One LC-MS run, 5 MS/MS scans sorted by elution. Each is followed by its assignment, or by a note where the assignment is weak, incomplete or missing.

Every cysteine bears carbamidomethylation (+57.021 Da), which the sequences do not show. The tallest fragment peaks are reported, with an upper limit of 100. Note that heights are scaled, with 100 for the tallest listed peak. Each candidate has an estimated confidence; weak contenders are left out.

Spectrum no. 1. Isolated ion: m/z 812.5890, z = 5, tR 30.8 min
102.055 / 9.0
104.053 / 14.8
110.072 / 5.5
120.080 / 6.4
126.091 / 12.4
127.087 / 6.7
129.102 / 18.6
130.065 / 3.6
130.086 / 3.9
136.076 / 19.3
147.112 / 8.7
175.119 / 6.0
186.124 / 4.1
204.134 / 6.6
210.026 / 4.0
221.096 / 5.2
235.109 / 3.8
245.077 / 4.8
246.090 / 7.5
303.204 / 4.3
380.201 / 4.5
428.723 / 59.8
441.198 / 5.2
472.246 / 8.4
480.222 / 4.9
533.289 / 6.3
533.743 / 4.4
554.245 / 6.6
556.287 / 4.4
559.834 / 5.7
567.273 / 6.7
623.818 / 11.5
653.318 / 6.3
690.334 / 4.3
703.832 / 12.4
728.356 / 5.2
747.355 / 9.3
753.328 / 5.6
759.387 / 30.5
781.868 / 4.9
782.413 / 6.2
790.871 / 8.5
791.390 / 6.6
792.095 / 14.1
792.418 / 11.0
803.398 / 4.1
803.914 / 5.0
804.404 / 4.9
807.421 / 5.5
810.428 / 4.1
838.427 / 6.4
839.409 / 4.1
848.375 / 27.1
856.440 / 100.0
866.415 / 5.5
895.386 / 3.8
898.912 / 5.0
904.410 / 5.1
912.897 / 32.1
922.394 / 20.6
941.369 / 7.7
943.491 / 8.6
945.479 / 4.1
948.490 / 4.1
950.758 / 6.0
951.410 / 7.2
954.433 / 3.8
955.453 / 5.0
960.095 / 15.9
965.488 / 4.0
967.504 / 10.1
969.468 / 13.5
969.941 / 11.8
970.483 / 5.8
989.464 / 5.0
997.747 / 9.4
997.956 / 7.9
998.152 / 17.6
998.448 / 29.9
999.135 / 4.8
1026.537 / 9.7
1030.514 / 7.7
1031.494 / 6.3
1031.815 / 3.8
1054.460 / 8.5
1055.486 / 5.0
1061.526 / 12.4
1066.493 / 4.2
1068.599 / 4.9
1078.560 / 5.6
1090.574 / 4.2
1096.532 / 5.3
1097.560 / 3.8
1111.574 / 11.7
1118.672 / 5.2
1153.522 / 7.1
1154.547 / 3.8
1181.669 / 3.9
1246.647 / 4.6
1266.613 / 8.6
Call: K[Acetyl]TYGKTSHGMICSSDELGMGDDGTHGIIVLPPETEVGK [likely, 80%]; alternatively KTYGK[Acetyl]TSHGMICSSDELGMGDDGTHGIIVLPPETEVGK [long shot, 20%]
The doubt is over which residue is modified.
Peak assignments (best match): imm E (102.055), imm M (104.053), imm H (110.072), imm K(ac)-NH3 (126.091), y1-H2O+ (129.102), y1-NH3+ (130.086), imm Y (136.076), y1+ (147.112), y2-H2O+ (186.124), y2+ (204.134), internal DE (245.077), internal GMG (246.090), y3+ (303.204), y7++ (380.201), y8++ (428.723), y5+ (533.289), internal PPETE (554.245), b10++ (567.273), b11++ (623.818), internal PPETEV (653.318), b12++ (703.832), b13++ (747.355), y7+ (759.387), b14-H2O++ (781.868), b14++ (790.871), b7-NH3+ (791.390), y8-H2O+ (838.427), y8-NH3+ (839.409), b15++ (848.375), y8+ (856.440), b16++ (912.897), b26+++ (922.394), b8+ (945.479), b27+++ (960.095), y19++ (967.504), b18++ (997.956), b19-H2O++ (1054.460), y21++ (1061.526), y10+ (1068.599), y11+ (1181.669), b11+ (1246.647)

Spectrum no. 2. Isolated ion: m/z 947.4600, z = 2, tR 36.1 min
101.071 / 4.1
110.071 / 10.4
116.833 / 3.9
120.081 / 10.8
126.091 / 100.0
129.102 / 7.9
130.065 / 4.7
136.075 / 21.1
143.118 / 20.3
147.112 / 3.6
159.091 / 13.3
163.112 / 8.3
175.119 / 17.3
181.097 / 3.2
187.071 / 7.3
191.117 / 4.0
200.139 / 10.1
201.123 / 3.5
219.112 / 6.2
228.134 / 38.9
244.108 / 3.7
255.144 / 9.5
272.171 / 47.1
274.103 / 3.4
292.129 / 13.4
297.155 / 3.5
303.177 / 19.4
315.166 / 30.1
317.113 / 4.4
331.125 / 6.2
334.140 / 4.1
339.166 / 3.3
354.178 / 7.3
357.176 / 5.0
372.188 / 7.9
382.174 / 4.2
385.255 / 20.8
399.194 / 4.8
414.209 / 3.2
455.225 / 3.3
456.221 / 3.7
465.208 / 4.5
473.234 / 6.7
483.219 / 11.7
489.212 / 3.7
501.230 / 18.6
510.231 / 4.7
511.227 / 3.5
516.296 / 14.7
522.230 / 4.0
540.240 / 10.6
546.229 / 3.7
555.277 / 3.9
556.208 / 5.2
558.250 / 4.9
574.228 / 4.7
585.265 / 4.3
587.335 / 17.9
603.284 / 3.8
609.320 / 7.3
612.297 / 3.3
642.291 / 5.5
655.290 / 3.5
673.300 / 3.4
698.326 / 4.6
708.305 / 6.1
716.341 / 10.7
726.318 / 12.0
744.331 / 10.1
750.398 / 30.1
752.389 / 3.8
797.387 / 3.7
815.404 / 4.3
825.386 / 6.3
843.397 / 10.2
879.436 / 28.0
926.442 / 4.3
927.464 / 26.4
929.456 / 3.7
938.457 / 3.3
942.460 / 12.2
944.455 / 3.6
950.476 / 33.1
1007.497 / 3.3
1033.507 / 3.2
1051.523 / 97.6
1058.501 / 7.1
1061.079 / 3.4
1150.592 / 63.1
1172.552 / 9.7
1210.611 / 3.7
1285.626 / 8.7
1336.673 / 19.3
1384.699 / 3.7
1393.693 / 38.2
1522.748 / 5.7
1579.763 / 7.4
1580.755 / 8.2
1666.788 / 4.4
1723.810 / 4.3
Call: K[Acetyl]GSGEGWVTAEYAMLPR [near certain, 99%]
Calculated mass: 1892.9091 Da; Cleavages seen: 16 of 16
Peak assignments: imm K(ac)-NH3 (126.091), imm Y (136.075), a1+ (143.118), imm W (159.091), y1+ (175.119), internal GE (187.071), a2+ (200.139), internal VT (201.123), b2+ (228.134), internal GW (244.108), y2-NH3+ (255.144), y2+ (272.171), internal SGE (274.103), b3-H2O+ (297.155), b3+ (315.166), internal GSGE (331.125), b4-H2O+ (354.178), b4+ (372.188), y3+ (385.255), a5+ (473.234), b5-H2O+ (483.219), b5+ (501.230), y4+ (516.296), b6-H2O+ (540.240), b6+ (558.250), y5+ (587.335), b7-H2O+ (726.318), b7+ (744.331), y6+ (750.398), a8+ (815.404), b8-H2O+ (825.386), b8+ (843.397), y7+ (879.436), b9-H2O+ (926.442), prec-H2O++ (938.457), b9+ (944.455), y8+ (950.476), y9-H2O+ (1033.507), y9+ (1051.523), y10+ (1150.592), y11+ (1336.673), y12+ (1393.693), y13+ (1522.748), y14+ (1579.763), y14+ 13C (1580.755), y15+ (1666.788), y16+ (1723.810)

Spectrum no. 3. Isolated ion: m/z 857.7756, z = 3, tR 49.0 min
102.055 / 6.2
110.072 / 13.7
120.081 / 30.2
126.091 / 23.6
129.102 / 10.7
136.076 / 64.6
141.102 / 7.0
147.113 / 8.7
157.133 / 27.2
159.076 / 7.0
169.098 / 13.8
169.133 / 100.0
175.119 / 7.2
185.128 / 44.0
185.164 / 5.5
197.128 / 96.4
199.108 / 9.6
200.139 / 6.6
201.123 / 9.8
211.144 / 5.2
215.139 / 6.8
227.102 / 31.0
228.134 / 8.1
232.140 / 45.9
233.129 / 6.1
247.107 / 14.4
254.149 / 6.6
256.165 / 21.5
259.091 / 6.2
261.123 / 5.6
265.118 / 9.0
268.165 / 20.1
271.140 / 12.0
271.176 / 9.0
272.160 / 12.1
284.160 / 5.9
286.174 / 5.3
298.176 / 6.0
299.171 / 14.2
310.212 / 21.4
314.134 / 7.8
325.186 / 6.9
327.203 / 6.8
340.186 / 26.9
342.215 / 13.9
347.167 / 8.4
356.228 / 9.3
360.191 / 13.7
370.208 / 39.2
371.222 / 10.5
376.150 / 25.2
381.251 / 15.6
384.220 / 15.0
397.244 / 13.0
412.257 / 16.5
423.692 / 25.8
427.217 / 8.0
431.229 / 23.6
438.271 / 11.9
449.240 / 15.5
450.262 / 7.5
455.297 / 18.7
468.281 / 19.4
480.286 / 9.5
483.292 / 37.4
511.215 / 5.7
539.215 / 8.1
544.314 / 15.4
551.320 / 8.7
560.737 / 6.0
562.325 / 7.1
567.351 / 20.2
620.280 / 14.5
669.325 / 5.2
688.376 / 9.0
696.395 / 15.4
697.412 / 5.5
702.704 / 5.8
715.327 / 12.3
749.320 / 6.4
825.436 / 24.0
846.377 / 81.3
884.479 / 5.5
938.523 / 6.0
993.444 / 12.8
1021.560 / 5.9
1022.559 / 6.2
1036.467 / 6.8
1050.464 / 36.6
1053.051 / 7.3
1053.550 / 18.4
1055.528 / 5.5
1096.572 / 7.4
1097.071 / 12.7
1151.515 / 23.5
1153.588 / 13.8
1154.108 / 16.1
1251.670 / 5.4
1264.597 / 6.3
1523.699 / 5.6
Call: IAAAGVPVTK[Acetyl]VEELTGFPECLDGR [near certain, 99%]
Calculated mass: 2570.3050 Da; Cleavages seen: 15 of 23
Peak assignments: imm E (102.055), imm F (120.081), imm K(ac)-NH3 (126.091), a2+ (157.133), y1+ (175.119), b2+ (185.128), internal AGV (228.134), y2+ (232.140), internal GVP (254.149), b3+ (256.165), internal AAAG (271.140), internal LTG (272.160), internal PVT (298.176), internal AAGV (299.171), internal AGVP (325.186), b4+ (327.203), y3+ (347.167), a5+ (356.228), b5+ (384.220), internal VPVT (397.244), y7++ (423.692), a6+ (455.297), internal PVTK[Acetyl] (468.281), b6+ (483.292), internal PVTK[Acetyl]V (567.351), y5+ (620.280), internal PVTK[Acetyl]VE (696.395), y6+ (749.320), y7+ (846.377), y8+ (993.444), y9+ (1050.464), y10+ (1151.515), y11+ (1264.597)

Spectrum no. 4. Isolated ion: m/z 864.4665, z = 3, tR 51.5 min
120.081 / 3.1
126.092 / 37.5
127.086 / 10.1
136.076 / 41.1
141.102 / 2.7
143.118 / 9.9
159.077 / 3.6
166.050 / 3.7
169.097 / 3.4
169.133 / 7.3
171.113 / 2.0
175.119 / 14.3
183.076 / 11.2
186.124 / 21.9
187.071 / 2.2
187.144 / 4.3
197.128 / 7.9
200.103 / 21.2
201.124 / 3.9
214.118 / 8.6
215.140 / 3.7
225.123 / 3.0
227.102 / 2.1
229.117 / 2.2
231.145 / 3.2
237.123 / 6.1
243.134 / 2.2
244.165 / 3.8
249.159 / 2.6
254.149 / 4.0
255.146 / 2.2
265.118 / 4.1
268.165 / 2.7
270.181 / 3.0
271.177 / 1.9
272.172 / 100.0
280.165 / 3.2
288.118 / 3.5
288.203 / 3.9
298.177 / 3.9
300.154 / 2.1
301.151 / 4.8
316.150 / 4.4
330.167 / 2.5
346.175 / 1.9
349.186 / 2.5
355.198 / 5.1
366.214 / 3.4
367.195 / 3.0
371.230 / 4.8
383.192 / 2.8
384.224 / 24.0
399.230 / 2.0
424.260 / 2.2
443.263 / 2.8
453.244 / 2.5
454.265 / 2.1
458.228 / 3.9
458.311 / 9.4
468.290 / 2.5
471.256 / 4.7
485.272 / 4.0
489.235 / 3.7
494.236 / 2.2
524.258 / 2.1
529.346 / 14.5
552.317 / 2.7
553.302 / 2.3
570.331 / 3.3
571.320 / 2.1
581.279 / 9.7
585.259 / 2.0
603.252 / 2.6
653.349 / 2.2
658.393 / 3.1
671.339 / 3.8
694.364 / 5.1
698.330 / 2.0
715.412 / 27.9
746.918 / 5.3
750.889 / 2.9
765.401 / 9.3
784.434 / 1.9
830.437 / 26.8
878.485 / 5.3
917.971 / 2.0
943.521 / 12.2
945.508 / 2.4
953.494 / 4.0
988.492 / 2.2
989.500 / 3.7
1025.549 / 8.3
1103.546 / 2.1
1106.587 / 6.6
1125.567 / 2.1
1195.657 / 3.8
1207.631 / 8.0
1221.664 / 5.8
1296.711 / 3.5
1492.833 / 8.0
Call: NVK[Acetyl]TGELSDLPVTGLFIAIGHDPR [near certain, 99%]
Calculated mass: 2590.3755 Da; Cleavages seen: 15 of 23
Peak assignments: imm F (120.081), imm K(ac)-NH3 (126.092), imm K(ac) (143.118), y1+ (175.119), a2+ (186.124), b2+ (214.118), y2-NH3+ (255.146), y2+ (272.172), internal PVT-H2O (280.165), internal TGE (288.118), internal PVT (298.177), internal GEL (300.154), internal LSD (316.150), internal ELS (330.167), internal PVTG (355.198), b3-H2O+ (366.214), b3-NH3+ (367.195), internal VK[Acetyl]T (371.230), b3+ (384.224), internal K[Acetyl]TGE (458.228), b4+ (485.272), y4+ (524.258), y5+ (581.279), b6+ (671.339), y6+ (694.364), y14++ (746.918), y7+ (765.401), y8+ (878.485), y9+ (1025.549), y11+ (1195.657), y12+ (1296.711), y14+ (1492.833)

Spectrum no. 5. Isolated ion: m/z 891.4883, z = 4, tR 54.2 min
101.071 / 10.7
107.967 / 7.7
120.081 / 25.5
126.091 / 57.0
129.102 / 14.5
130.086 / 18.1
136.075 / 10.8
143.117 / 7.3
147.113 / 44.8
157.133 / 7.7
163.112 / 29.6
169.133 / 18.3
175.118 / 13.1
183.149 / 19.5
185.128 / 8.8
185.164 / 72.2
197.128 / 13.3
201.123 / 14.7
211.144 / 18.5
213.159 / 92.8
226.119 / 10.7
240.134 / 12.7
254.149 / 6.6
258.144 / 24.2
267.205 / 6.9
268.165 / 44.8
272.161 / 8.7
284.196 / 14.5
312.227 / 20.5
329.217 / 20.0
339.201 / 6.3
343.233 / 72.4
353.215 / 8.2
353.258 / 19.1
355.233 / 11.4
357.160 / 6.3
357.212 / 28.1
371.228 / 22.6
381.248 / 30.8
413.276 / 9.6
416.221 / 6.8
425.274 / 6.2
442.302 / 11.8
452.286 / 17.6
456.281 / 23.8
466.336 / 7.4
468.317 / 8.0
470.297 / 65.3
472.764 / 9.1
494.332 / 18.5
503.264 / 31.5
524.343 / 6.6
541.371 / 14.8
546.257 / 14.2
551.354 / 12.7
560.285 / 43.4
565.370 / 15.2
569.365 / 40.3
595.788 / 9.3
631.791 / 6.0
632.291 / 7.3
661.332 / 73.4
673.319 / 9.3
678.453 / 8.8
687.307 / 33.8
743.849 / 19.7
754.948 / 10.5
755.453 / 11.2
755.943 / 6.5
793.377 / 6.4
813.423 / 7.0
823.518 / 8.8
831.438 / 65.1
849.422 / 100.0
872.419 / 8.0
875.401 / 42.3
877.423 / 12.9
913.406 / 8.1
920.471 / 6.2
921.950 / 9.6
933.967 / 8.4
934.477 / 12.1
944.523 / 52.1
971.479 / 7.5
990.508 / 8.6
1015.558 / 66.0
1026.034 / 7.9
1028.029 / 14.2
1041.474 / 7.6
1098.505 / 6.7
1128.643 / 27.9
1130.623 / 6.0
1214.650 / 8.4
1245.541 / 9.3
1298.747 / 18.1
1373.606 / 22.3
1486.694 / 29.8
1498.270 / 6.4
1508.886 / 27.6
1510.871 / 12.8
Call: IVVTGVPGATADREDQGFQLPLGLLALK[Acetyl]TGCPVK [near certain, 99%]
Calculated mass: 3561.9229 Da; Cleavages seen: 17 of 33
Peak assignments: imm Q (101.071), imm F (120.081), imm K(ac)-NH3 (126.091), y1-H2O+ (129.102), y1-NH3+ (130.086), imm K(ac) (143.117), y1+ (147.113), internal LA-CO (157.133), internal VP-CO (169.133), internal LP-CO (183.149), internal LA (185.128), a2+ (185.164), internal VP (197.128), internal VT (201.123), internal LP (211.144), b2+ (213.159), internal PGA (226.119), internal VTG-H2O (240.134), internal GVP (254.149), internal VTG (258.144), internal PLG (268.165), internal K[Acetyl]T (272.161), internal LK[Acetyl] (284.196), b3+ (312.227), internal QLP (339.201), y3+ (343.233), internal ALK[Acetyl] (355.233), internal CPV (357.160), internal VVTG (357.212), internal LPLG (381.248), b4+ (413.276), y7++ (416.221), a5+ (442.302), b5-H2O+ (452.286), internal ALK[Acetyl]T (456.281), internal LALK[Acetyl] (468.317), b5+ (470.297), y8++ (472.764), internal PLGLL (494.332), y4+ (503.264), a6+ (541.371), b6-H2O+ (551.354), y5+ (560.285), internal PLGLLA (565.370), b6+ (569.365), y6+ (661.332), y14++ (754.948), y14++ 13C (755.453), y7-H2O+ (813.423), y7+ (831.438), y8+ (944.523), b19++ (971.479), y9+ (1015.558), b20++ (1028.029), y10+ (1128.643), y12+ (1298.747), y14+ (1508.886)

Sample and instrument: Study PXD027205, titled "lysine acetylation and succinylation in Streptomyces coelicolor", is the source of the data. The sample material stems from Streptomyces coelicolor. Sample details: strain: M145; material: mycelium cells; medium: TSB with 50 mM glucose; time: log phase, 2 days. The proteins underwent trypsin digestion. Instrument: Q Exactive HF-X, HCD.